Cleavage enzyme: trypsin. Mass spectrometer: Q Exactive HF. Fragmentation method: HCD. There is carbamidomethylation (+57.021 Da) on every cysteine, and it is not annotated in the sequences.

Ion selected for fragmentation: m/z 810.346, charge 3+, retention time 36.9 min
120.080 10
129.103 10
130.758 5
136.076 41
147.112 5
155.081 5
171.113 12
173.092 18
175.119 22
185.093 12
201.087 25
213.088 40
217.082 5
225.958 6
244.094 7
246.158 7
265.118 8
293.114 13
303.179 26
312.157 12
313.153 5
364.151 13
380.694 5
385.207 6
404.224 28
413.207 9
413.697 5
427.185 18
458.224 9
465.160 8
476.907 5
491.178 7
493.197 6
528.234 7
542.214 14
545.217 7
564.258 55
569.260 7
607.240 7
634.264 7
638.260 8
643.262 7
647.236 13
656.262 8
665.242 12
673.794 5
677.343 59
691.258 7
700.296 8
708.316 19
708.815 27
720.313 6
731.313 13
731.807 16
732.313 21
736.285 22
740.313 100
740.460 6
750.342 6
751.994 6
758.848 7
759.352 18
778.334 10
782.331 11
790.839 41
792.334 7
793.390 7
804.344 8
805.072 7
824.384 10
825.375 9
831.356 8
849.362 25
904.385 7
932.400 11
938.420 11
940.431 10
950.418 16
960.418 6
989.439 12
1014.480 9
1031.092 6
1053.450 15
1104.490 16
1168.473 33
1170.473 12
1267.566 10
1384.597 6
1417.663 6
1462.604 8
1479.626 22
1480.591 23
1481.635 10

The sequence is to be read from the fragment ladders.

At charge 3+, a precursor m/z of 810.346 gives a neutral mass of 2428.016 Da.

Series: y; read from: C-terminus; start: water plus a proton (19.018):
y1 175.119: +156.101 = R
y2 246.158: +71.039 = A
y3 303.179: +57.021 = G
y4 404.224: +101.045 = T
y5 564.258: +160.034 = C(+57.02)
y6 677.343: +113.085 = L/I
y7 824.384: +147.041 = M(+15.99)
y8 938.420: +114.036 = N
y9 1053.450: +115.030 = D
y10 1168.473: +115.023 = D
y 1479.626: +311.153 = a gap that this step does not resolve
The whole peptide (MH+) lies 949.40 above the last y ion, matching a gap that this step does not resolve

From a start of one proton (1.007), the b ions read from the N-terminal end:
b2 201.087: +200.080 = a gap that may be A + E (this step gives no order)
b3 364.151: +163.064 = Y
b4 493.197: +129.046 = E
b6 665.242: +172.045 = a gap that may be D + G (this step gives no order)
b7 736.285: +71.043 = A
b8 849.362: +113.077 = L/I
b9 950.418: +101.056 = T

Reading, N- to C-terminus: <gap 200.080>YE<gap 172.045>ALT<gap 311.153>DDNM[Oxidation]LCTGAR (unresolved stretches are given as masses). L stands for leucine or isoleucine, which have the same mass.

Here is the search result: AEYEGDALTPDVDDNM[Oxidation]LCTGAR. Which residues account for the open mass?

200.080 = AE (calculated 200.080)
172.045 = GD (calculated 172.048)
311.153 = PDV (calculated 311.148)
Calculated mass 2428.016 Da; observed 2428.016 Da.

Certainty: 99%
Annotation: 136.076 -> immonium Y, 173.092 -> a2, 175.119 -> y1, 185.093 -> internal PD-CO, 201.087 -> b2, 213.088 -> internal PD, 244.094 -> internal GDA, 246.158 -> y2, 265.118 -> internal EY-CO, 293.114 -> internal EY, 303.179 -> y3, 312.157 -> internal PDV, 364.151 -> b3, 404.224 -> y4, 413.207 -> internal TPDV, 427.185 -> internal PDVD, 465.160 -> internal YEGD, 493.197 -> b4, 542.214 -> internal PDVDD, 564.258 -> y5, 647.236 -> b6-H2O, 665.242 -> b6, 677.343 -> y6, 708.316 -> y13-CH4SO 2+, 708.815 -> y13-CH4SO 2+ iso1, 731.313 -> y13-H2O 2+, 731.807 -> y13-NH3 2+, 732.313 -> y13-NH3 2+ iso1, 736.285 -> b7, 740.313 -> y13 2+, 782.331 -> y14-NH3 2+, 790.839 -> y14 2+, 804.344 -> parent-H2O 3+, 824.384 -> y7, 831.356 -> b8-H2O, 849.362 -> b8, 932.400 -> b9-H2O, 938.420 -> y8, 950.418 -> b9, 960.418 -> y18-NH3 2+, 1053.450 -> y9, 1168.473 -> y10, 1462.604 -> y13-NH3, 1479.626 -> y13